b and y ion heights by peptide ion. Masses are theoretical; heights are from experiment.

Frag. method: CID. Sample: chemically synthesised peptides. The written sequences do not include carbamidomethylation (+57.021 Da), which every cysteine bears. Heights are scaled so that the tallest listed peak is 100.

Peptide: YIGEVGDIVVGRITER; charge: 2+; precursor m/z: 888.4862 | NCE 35
  277.1547   2 = b_2
  304.1616   2 = y_2
  334.1761   2 = b_3
  405.2092   6 = y_3
  463.2187   5 = b_4
  465.2800   2 = y_8(2+)
  518.2933   9 = y_4
  521.8220   100 = y_9(2+)
  562.2871   3 = b_5
  579.3355   5 = y_10(2+)
  607.8462   8 = y_11(2+)
  619.3086   2 = b_6
  629.8431   3 = b_12(2+)
  657.3804   42 = y_12(2+)
  674.3944   4 = y_5
  686.3852   2 = b_13(2+)
  721.9017   2 = y_13(2+)
  731.4158   8 = y_6
  734.3356   12 = b_7
  736.9090   1 = b_14(2+)
  750.4125   8 = y_14(2+)
  801.4303   4 = b_15(2+)
  806.9545   4 = y_15(2+)
  830.4843   7 = y_7
  847.4196   6 = b_8
  929.5527   7 = y_8
  946.4880   2 = b_9
  1042.6367   34 = y_9
  1045.5564   4 = b_10
  1102.5779   1 = b_11
  1157.6637   2 = y_10
  1214.6852   3 = y_11
  1258.6790   5 = b_12
  1313.7535   1 = y_12
  1371.7631   4 = b_13
  1472.8108   1 = b_14
  1499.8176   1 = y_14
  1601.8534   21 = b_15

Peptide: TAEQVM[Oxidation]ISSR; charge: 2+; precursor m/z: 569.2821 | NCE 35
  173.0921   9 = b_2
  175.1190   3 = y_1
  262.1510   27 = y_2
  302.1347   15 = b_3
  349.1830   81 = y_3
  354.6891   8 = y_6(2+)
  418.7184   6 = y_7(2+)
  430.1932   18 = b_4
  462.2671   50 = y_4
  483.2397   76 = y_8(2+)
  518.7582   7 = y_9(2+)
  529.2617   34 = b_5
  609.3025   100 = y_5
  676.2971   17 = b_6
  708.3709   71 = y_6
  789.3811   31 = b_7
  836.4294   54 = y_7
  876.4131   19 = b_8
  963.4452   3 = b_9
  965.4720   35 = y_8

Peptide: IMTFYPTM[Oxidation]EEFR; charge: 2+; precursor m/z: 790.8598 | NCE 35
  245.1318   2 = b_2
  322.1874   2 = y_2
  346.1795   3 = b_3
  463.2078   2 = y_7(2+)
  493.2479   3 = b_4
  544.7395   7 = y_8(2+)
  580.2725   4 = y_4
  618.2737   2 = y_9(2+)
  656.3112   18 = b_5
  668.7975   23 = y_10(2+)
  727.3079   1 = y_5
  734.3178   4 = y_11(2+)
  828.3557   2 = y_6
  925.4084   100 = y_7
  1001.4471   1 = b_8
  1088.4717   38 = y_8
  1235.5402   8 = y_9
  1259.5322   1 = b_10
  1336.5878   8 = y_10

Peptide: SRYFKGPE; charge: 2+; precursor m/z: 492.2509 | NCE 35
  244.1404   6 = b_2
  245.1132   35 = y_2
  302.1347   35 = y_3
  370.1979   2 = b_6(2+)
  407.2037   4 = b_3
  418.7243   13 = b_7(2+)
  430.2296   9 = y_4
  448.7349   1 = y_7(2+)
  554.2722   16 = b_4
  577.2980   4 = y_5
  682.3671   100 = b_5
  739.3886   26 = b_6
  740.3614   19 = y_6

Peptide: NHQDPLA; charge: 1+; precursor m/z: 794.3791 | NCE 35
  252.1091   20 = b_2
  300.1918   7 = y_3
  380.1677   19 = b_3
  415.2187   4 = y_4
  495.1946   100 = b_4
  543.2773   12 = y_5
  592.2474   1 = b_5
  680.3362   8 = y_6
  705.3315   34 = b_6

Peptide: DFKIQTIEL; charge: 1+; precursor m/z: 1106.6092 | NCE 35
  391.1976   3 = b_3
  504.2816   15 = b_4
  603.3348   8 = y_5
  632.3402   18 = b_5
  716.4189   18 = y_6
  733.3879   18 = b_6
  844.5139   12 = y_7
  846.4720   100 = b_7
  975.5146   66 = b_8
  991.5823   34 = y_8

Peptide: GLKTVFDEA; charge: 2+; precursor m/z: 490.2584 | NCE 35
  171.1128   9 = b_2
  219.0975   10 = y_2
  299.2078   17 = b_3
  323.6998   21 = b_6(2+)
  334.1245   26 = y_3
  381.2133   10 = b_7(2+)
  400.2554   17 = b_4
  405.2056   8 = y_7(2+)
  445.7346   100 = b_8(2+)
  481.1929   85 = y_4
  499.3239   54 = b_5
  580.2613   8 = y_5
  646.3923   58 = b_6
  681.3090   57 = y_6
  761.4192   47 = b_7
  809.4039   42 = y_7
  890.4618   35 = b_8

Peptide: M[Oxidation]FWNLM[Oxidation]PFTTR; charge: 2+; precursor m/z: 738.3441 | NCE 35
  276.1666   5 = y_2
  295.1111   3 = b_2
  311.1714   2 = y_5(2+)
  377.2143   7 = y_3
  441.2311   2 = y_7(2+)
  481.1904   14 = b_3
  498.2526   1 = y_8(2+)
  524.2827   4 = y_4
  591.2922   9 = y_9(2+)
  595.2333   7 = b_4
  621.3355   100 = y_5
  664.8264   4 = y_10(2+)
  708.3174   25 = b_5
  768.3709   36 = y_6
  855.3528   43 = b_6
  881.4550   15 = y_7
  952.4056   2 = b_7
  995.4979   25 = y_8
  1099.4740   5 = b_8
  1181.5771   12 = y_9
  1200.5216   6 = b_9
  1301.5693   4 = b_10